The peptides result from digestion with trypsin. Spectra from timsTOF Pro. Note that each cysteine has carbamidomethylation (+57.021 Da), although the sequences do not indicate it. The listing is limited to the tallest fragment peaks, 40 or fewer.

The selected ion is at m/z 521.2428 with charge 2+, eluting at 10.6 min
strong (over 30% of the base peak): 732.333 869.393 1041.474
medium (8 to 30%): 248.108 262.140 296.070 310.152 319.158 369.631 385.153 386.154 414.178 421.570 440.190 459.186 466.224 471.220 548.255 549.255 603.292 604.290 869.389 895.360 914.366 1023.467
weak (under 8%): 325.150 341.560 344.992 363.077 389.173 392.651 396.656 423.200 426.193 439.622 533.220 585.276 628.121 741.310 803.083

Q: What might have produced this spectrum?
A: {"TAHEHFGDK": "99%"}

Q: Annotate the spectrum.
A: 262.14 is y2, 319.16 is y3, 466.22 is y4, 603.29 is y5, 732.33 is y6, 869.39 is y7, 310.15 is b3, 895.36 is b8, 585.28 is y5-18, 426.19 is y7-18^2, 1041.47 is precursor, 414.18 is internal-EHF

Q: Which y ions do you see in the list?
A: y2, y3, y4, y5, y6 and y7.